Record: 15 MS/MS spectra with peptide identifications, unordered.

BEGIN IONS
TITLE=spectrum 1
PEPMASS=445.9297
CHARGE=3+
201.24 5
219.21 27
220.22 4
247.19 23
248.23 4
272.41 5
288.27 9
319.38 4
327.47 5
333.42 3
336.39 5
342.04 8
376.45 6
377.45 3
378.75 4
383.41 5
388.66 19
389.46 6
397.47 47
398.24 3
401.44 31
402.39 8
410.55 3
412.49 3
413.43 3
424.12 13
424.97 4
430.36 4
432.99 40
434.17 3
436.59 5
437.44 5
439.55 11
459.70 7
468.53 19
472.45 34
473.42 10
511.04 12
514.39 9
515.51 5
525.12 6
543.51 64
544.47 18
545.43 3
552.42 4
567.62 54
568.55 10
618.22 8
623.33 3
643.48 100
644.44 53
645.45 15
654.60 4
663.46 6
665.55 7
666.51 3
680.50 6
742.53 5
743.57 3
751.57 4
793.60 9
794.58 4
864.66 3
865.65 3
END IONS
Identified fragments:
- 288.27: y2 +LR
- 401.44: y3 +I
- 472.45: y4 +A
- 543.51: y5 +A
- 336.39: y6++ +Q
- 552.42: b5
- 665.55: b6 +L
- 333.42: b6++
- 793.60: b7 +Q
- 397.47: b7++
- 864.66: b8 +A
- 432.99: b8++
- 468.53: b9++ +A
- 383.41: y3-H2O
- 402.39: y3 isotope
- 473.42: y4 isotope
- 544.47: y5 isotope
- 666.51: b6 isotope
- 794.58: b7 isotope
Top hit: LTHAELQAAILR (99%)
Modified residues: none
Explained intensity: 40%
Backbone bonds with an ion: 6 of 11
Observed mass: 1334.767 Da
Residues the ladder does not order: L1-E5, L11-R12

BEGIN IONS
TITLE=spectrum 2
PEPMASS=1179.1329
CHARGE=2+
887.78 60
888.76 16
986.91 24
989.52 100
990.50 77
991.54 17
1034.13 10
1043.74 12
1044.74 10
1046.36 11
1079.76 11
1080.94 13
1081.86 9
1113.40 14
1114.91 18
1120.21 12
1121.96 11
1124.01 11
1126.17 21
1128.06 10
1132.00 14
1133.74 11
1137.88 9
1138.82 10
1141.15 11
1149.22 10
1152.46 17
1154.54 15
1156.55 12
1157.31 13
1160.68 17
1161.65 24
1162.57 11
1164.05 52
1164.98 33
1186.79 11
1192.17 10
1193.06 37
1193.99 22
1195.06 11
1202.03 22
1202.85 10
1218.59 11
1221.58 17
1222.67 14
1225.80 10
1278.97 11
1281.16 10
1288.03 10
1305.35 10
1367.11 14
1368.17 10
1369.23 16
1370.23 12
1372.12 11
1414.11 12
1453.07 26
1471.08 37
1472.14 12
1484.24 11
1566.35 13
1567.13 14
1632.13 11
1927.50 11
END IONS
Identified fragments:
- 887.78: y8
- 986.91: y9 +V
- 1114.91: y10 +Q
- 1202.03: y11 +S
- 1632.13: y15
- 1043.74: b10
- 1372.12: b13 +LSQ
- 1471.08: b14 +V
- 1138.82: b11-H2O
- 1225.80: b12-H2O
- 1453.07: b14-H2O
- 888.76: y8 isotope
- 1044.74: b10 isotope
- 1202.85: y11 isotope
- 1472.14: b14 isotope
Top hit: ELDALLADDSLSQVPFLVLGNK (90%)
Modified residues: none
Explained intensity: 25%
Backbone bonds with an ion: 6 of 21
Observed mass: 2356.251 Da
Residues the ladder does not order: E1-A7, D8-S10, P15-K22

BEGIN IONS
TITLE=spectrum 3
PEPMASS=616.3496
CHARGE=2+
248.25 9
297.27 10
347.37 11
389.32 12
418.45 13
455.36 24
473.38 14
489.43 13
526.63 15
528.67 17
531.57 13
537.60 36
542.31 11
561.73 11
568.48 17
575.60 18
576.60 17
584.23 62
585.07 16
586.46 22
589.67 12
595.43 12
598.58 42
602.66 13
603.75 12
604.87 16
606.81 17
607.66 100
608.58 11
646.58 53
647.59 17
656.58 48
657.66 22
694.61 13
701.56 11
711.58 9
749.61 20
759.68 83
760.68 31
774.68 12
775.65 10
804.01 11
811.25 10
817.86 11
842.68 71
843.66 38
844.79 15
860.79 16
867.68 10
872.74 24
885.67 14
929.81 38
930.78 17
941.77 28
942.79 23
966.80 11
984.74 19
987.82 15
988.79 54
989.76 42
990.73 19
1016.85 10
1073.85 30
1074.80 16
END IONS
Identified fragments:
- 248.25: y2 +TK
- 347.37: y3 +V
- 418.45: y4 +A
- 531.57: y5 +L
- 646.58: y6 +D
- 759.68: y7 +L
- 872.74: y8 +L
- 929.81: y9 +G
- 1016.85: y10 +S
- 1073.85: y11 +G
- 537.60: y11++
- 473.38: b6
- 586.46: b7 +L
- 701.56: b8 +D
- 885.67: b10 +LA
- 984.74: b11 +V
- 455.36: b6-H2O
- 568.48: b7-H2O
- 867.68: b10-H2O
- 966.80: b11-H2O
- 607.66: prec-H2O++
- 647.59: y6 isotope
- 760.68: y7 isotope
- 930.78: y9 isotope
- 1074.80: y11 isotope
Top hit: SAGSGLLDLAVTK (99%)
Modified residues: none
Explained intensity: 44%
Backbone bonds with an ion: 10 of 12
Observed mass: 1230.685 Da
Residues the ladder does not order: S1-A2, T12-K13

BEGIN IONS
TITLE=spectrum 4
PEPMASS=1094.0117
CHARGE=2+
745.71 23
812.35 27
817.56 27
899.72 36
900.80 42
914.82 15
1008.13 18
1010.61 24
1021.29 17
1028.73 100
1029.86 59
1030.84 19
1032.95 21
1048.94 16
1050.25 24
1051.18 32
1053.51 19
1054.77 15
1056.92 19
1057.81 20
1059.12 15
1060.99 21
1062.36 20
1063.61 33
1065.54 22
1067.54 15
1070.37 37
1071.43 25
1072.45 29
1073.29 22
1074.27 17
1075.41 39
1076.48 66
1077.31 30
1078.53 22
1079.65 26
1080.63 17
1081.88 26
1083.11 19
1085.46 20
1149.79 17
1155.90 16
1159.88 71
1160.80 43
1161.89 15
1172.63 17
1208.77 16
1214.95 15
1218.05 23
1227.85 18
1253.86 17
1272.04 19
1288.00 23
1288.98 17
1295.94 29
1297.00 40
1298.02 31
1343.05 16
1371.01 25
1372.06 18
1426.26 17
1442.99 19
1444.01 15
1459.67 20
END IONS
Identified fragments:
- 817.56: y7
- 1159.88: y10 +WGV
- 1442.99: y13 +PAD
- 745.71: b6
- 1028.73: b9 +PAD
- 1214.95: b10 +W
- 1371.01: b12 +GV
- 1010.61: b9-H2O
- 1253.86: b11-H2O
- 1085.46: prec-H2O++
- 1029.86: b9 isotope
- 1160.80: y10 isotope
- 1372.06: b12 isotope
- 1444.01: y13 isotope
Top hit: RPENTFPADWGVSSYFADK (90%)
Modified residues: none
Explained intensity: 29%
Backbone bonds with an ion: 4 of 18
Protein match: Aminotransferase (SELMODRAFT_270846, D8RGS2)
Observed mass: 2186.009 Da
Residues the ladder does not order: R1-F6, P7-D9, G11-V12, S13-K19

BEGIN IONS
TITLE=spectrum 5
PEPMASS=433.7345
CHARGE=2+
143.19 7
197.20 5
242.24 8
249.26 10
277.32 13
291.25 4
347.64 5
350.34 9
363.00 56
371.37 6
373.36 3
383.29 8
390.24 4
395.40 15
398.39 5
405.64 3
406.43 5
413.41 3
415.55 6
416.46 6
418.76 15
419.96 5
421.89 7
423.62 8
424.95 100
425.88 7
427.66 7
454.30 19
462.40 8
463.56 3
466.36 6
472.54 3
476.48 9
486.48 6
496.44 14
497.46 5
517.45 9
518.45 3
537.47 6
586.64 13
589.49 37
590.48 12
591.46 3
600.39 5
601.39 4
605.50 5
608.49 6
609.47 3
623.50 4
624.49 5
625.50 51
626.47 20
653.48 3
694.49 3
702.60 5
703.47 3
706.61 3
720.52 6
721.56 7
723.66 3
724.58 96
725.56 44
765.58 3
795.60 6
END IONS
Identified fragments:
- 395.40: y3 +FTK
- 496.44: y4 +T
- 625.50: y5 +E
- 724.58: y6 +V
- 363.00: y6++
- 795.60: y7 +A
- 143.19: b2 +AA
- 242.24: b3 +V
- 371.37: b4 +E
- 720.52: b7 +TFT
- 608.49: y5-NH3
- 706.61: y6-H2O
- 454.30: b5-H2O
- 424.95: prec-H2O++
- 497.46: y4 isotope
- 609.47: y5-NH3 isotope
- 626.47: y5 isotope
- 725.56: y6 isotope
Top hit: AAVETFTK (99%)
Modified residues: none
Explained intensity: 60%
Backbone bonds with an ion: 6 of 7
Observed mass: 865.454 Da
Residues the ladder does not order: F6-T7

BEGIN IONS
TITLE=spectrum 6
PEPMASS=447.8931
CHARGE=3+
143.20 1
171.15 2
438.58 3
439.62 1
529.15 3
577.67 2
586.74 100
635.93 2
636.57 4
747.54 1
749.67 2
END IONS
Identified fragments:
- 529.15: y10++
- 586.74: y11++ +D
- 171.15: b2 +AV
Top hit: AVDDTTLEVGGHK (90%)
Modified residues: none
Explained intensity: 87%
Backbone bonds with an ion: 2 of 12
Observed mass: 1340.657 Da
Residues the ladder does not order: A1-V2, D4-K13

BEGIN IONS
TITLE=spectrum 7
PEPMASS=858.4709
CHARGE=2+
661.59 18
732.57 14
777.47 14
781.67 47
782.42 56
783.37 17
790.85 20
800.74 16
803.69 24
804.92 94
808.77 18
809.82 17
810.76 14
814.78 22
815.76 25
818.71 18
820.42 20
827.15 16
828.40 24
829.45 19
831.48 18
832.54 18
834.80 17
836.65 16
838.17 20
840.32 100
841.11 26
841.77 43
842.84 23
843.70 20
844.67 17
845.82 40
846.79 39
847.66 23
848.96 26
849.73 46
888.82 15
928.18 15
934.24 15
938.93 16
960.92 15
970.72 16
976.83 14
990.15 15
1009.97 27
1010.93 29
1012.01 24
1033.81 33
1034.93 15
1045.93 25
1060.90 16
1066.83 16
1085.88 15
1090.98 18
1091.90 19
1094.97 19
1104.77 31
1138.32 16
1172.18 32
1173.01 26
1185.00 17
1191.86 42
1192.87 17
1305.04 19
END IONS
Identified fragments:
- 661.59: y5
- 732.57: y6 +A
- 803.69: y7 +A
- 1033.81: y9 +TE
- 1104.77: y10 +A
- 1191.86: y11 +S
- 1305.04: y12 +L
- 1185.00: b12
- 849.73: prec-H2O++
- 1034.93: y9 isotope
- 1192.87: y11 isotope
Top hit: QAVILSATEAAEMILR (90%)
Modified residues: none
Explained intensity: 17%
Backbone bonds with an ion: 8 of 15
Observed mass: 1714.927 Da
Residues the ladder does not order: Q1-I4, T8-E9, M13-R16

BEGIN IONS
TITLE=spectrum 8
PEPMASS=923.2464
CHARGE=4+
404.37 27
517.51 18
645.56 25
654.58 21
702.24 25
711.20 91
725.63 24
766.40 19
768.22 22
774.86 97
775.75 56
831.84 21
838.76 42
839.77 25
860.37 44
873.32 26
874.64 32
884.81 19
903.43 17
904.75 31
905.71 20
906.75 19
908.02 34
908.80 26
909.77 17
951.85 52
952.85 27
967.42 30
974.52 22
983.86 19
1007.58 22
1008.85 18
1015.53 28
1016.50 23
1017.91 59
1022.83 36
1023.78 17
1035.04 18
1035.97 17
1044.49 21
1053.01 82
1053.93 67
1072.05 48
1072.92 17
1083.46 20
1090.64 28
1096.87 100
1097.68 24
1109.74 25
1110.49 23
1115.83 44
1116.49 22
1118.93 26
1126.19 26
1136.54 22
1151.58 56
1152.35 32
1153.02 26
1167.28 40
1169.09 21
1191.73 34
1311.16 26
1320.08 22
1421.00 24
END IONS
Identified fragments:
- 404.37: y4
- 517.51: y5 +L
- 645.56: y6 +Q
- 774.86: y7 +E
- 1022.83: y9 +TF
- 1421.00: y13
- 711.20: y13++
- 860.37: y16++ +GLK
- 1017.91: y19++ +SDL
- 1320.08: y25++
- 654.58: b6
- 725.63: b7 +A
- 838.76: b8 +I
- 951.85: b9 +I
- 1053.01: b10 +T
- 1015.53: b20++
- 1072.05: b21++ +L
- 831.84: y15++ or y23-H2O+++
- 1109.74: y21++ or b11
- 775.75: y7 isotope
- 839.77: b8 isotope
- 952.85: b9 isotope
- 1023.78: y9 isotope
- 1053.93: b10 isotope
Top hit: ALLQDIAIITGAEYIASDLGLKPETATFEQLGTAR (99%)
Modified residues: none
Explained intensity: 47%
Backbone bonds with an ion: 15 of 34
Protein match: RuBisCO large subunit-binding protein subunit alpha, chloroplastic (SELMODRAFT_104038, D8RRA0)
Observed mass: 3688.956 Da
Residues the ladder does not order: A1-I6, G11-A16, S17-L19, P23-A26, T27-F28, G32-R35

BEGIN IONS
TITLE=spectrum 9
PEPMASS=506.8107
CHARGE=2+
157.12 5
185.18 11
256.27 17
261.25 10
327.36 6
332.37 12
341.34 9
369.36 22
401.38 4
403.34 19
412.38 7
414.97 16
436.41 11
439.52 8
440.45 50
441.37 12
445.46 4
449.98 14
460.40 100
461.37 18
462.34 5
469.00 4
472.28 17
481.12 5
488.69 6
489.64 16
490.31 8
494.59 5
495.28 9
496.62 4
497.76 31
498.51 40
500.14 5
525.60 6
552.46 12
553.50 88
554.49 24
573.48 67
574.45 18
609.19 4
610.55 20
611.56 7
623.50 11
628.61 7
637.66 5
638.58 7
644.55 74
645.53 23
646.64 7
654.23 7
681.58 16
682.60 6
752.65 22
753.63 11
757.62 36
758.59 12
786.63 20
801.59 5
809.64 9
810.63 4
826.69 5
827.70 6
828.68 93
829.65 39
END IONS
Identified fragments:
- 261.25: y3 +GGK
- 332.37: y4 +A
- 403.34: y5 +A
- 460.40: y6 +G
- 573.48: y7 +L
- 644.55: y8 +A
- 757.62: y9 +L
- 828.68: y10 +A
- 414.97: y10++
- 185.18: b2 +AI
- 256.27: b3 +A
- 369.36: b4 +L
- 440.45: b5 +A
- 553.50: b6 +L
- 610.55: b7 +G
- 681.58: b8 +A
- 752.65: b9 +A
- 809.64: b10 +G
- 341.34: a4
- 412.38: a5
- 525.60: a6
- 497.76: prec-H2O++
- 441.37: b5 isotope
- 461.37: y6 isotope
- 554.49: b6 isotope
- 574.45: y7 isotope
- 611.56: b7 isotope
- 645.53: y8 isotope
- 682.60: b8 isotope
- 753.63: b9 isotope
- 758.59: y9 isotope
- 829.65: y10 isotope
Top hit: AIALALGAAGGK (99%)
Modified residues: none
Explained intensity: 77%
Backbone bonds with an ion: 9 of 11
Observed mass: 1011.607 Da
Residues the ladder does not order: A1-I2, G11-K12

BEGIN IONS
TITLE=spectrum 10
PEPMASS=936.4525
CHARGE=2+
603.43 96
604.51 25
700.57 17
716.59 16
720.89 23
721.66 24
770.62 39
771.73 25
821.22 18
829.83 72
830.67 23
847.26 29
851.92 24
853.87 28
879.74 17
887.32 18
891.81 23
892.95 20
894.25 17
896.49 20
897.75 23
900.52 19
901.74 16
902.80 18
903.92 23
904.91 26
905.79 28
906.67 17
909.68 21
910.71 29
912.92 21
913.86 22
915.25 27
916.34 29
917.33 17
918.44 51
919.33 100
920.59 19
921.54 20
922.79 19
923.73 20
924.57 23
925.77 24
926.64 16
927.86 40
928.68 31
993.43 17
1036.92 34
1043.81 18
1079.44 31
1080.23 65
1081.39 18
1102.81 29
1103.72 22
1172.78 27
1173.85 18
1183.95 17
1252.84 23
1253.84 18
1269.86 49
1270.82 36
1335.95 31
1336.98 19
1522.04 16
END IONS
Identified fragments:
- 770.62: y7
- 1043.81: y10 +DGT
- 1172.78: y11 +E
- 1335.95: y12 +Y
- 700.57: b6
- 1102.81: b10
- 910.71: y9-H2O
- 829.83: y15++ or b7
- 927.86: prec-H2O++
- 771.73: y7 isotope
- 1103.72: b10 isotope
- 1173.85: y11 isotope
- 1336.98: y12 isotope
Top hit: LTHNAYEDGTPSWGPVK (90%)
Modified residues: none
Explained intensity: 22%
Backbone bonds with an ion: 4 of 16
Observed mass: 1870.890 Da
Residues the ladder does not order: L1-A5, D8-T10, P11-K17

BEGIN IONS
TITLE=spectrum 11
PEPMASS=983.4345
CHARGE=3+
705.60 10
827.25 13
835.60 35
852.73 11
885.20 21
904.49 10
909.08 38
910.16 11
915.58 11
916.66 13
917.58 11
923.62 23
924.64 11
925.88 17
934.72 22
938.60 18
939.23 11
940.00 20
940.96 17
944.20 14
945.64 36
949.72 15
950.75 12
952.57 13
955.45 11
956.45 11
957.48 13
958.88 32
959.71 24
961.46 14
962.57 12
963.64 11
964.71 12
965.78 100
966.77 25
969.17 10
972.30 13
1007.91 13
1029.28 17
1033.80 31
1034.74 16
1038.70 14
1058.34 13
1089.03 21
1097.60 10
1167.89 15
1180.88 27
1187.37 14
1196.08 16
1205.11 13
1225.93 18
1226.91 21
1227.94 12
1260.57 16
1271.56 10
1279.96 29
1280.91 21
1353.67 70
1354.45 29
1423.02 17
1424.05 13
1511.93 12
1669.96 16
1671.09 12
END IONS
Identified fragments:
- 705.60: y5
- 852.73: y6 +F
- 923.62: y7 +A
- 1038.70: y8 +D
- 1167.89: y9 +E
- 1511.93: y12 +DND
- 1669.96: y14 +SA
- 885.20: y15++ +V
- 958.88: y16++ +F
- 934.72: b8
- 1033.80: b9 +V
- 1180.88: b10 +F
- 1279.96: b11 +V
- 916.66: b8-H2O
- 835.60: b7 or y14++
- 924.64: y7 isotope
- 1034.74: b9 isotope
- 1280.91: b11 isotope
- 1671.09: y14 isotope
Top hit: DKGEEFEVVFVSADNDEDAFEEYHK (99%)
Modified residues: none
Explained intensity: 31%
Backbone bonds with an ion: 10 of 24
Observed mass: 2947.282 Da
Residues the ladder does not order: D1-V8, S12-A13, D14-D16, E21-K25

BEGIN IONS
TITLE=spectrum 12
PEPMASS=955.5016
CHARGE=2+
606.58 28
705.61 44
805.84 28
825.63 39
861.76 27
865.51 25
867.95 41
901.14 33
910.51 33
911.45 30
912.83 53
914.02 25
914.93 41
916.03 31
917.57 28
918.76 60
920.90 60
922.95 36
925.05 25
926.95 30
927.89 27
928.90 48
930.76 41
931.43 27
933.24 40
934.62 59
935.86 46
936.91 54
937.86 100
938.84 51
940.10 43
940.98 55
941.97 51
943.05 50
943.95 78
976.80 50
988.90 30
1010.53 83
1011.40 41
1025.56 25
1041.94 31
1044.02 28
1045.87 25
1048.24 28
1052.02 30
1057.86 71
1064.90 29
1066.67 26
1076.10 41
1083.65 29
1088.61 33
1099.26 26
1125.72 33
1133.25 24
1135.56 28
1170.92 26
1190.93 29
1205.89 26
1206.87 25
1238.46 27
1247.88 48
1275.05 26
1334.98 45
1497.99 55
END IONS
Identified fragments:
- 606.58: y6
- 705.61: y7 +V
- 861.76: y9 +GV
- 976.80: y10 +D
- 1190.93: y12 +DV
- 1247.88: y13 +G
- 1334.98: y14 +S
- 1497.99: y15 +Y
- 934.62: b8
- 1205.89: b11 +DGV
- 1206.87: b11 isotope
Top hit: IWIYSGDVDGVVSTIGTK (99%)
Modified residues: none
Explained intensity: 17%
Backbone bonds with an ion: 8 of 17
Observed mass: 1908.989 Da
Residues the ladder does not order: I1-I3, D7-V8, G10-V11, S13-K18

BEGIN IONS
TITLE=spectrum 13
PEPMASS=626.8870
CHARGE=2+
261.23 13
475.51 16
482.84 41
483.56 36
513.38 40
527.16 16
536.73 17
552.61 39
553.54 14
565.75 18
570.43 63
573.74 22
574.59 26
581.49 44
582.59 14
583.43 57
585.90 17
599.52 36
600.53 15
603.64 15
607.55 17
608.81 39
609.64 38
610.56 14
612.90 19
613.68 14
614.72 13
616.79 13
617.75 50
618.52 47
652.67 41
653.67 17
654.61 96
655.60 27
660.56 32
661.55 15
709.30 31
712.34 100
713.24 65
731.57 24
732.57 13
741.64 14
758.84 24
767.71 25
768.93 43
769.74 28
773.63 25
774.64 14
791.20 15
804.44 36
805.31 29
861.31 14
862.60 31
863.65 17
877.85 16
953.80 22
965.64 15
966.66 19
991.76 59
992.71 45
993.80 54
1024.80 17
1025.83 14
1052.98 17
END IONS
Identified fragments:
- 654.61: y6
- 767.71: y7 +L
- 953.80: y9 +DA
- 599.52: b6
- 617.75: prec-H2O++
- 600.53: b6 isotope
- 655.60: y6 isotope
Top hit: VTVDALPLLVGR (85%)
Modified residues: none
Explained intensity: 14%
Backbone bonds with an ion: 3 of 11
Observed mass: 1251.759 Da
Residues the ladder does not order: V1-V3, D4-A5, P7-R12

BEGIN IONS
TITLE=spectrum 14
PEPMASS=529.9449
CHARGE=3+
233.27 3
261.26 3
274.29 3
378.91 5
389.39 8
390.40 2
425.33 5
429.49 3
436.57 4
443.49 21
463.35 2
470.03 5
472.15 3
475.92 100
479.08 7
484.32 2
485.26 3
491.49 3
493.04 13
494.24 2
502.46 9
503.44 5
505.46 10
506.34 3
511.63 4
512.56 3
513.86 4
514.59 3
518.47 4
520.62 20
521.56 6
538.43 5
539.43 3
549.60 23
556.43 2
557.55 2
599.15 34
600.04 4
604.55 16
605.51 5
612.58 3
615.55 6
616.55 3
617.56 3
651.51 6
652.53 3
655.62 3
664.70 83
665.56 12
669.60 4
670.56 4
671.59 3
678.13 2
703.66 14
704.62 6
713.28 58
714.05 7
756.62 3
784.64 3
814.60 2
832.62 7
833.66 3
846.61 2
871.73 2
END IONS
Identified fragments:
- 505.46: y5
- 604.55: y6 +V
- 703.66: y7 +V
- 832.62: y8 +E
- 549.60: y11++ +AGH
- 599.15: y12++ +V
- 664.70: y13++ +M
- 713.28: y14++ +P
- 475.92: y14+++
- 261.26: b2 +YP
- 491.49: b4 +MV
- 756.62: b7 +AGH
- 493.04: b9++ +EV
- 233.27: a2
- 443.49: b8++ or y13+++
- 506.34: y5 isotope
- 605.51: y6 isotope
- 704.62: y7 isotope
- 833.66: y8 isotope
Top hit: YPMVAGHEVVGTVTK (99%)
Modified residues: none
Explained intensity: 67%
Backbone bonds with an ion: 8 of 14
Observed mass: 1586.813 Da
Residues the ladder does not order: A5-H7, G11-K15

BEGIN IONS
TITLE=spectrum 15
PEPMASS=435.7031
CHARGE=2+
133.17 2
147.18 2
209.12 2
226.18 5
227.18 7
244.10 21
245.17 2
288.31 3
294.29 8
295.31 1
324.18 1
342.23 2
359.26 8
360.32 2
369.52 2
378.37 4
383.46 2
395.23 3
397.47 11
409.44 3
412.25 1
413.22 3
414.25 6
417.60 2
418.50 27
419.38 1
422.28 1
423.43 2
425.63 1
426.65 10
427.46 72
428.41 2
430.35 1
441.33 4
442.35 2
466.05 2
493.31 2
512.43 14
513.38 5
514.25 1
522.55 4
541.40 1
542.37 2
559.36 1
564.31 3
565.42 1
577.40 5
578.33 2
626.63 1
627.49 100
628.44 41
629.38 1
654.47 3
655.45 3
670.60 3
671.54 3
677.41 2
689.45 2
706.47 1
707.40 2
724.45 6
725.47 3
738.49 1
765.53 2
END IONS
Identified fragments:
- 147.18: y1 +K
- 294.29: y2 +F
- 441.33: y3 +F
- 512.43: y4 +A
- 627.49: y5 +D
- 378.37: y6++ +Q
- 244.10: b2 +DQ
- 359.26: b3 +D
- 577.40: b5 +AF
- 724.45: b6 +F
- 226.18: b2-H2O
- 227.18: b2-NH3
- 413.22: b4-NH3
- 426.65: prec-H2O++
- 360.32: b3 isotope
- 513.38: y4 isotope
- 578.33: b5 isotope
- 628.44: y5 isotope
- 725.47: b6 isotope
Top hit: DQDAFFK (99%)
Modified residues: none
Explained intensity: 57%
Backbone bonds with an ion: 6 of 6
Observed mass: 869.392 Da
Residues the ladder does not order: none

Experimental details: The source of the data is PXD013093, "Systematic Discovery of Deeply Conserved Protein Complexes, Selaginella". The sample was sourced from Selaginella moellendorffii. The enzyme used for digestion was trypsin. The experiment used Orbitrap Fusion Lumos as its mass spectrometer. The fragment scans are low resolution (about ±0.5 m/z).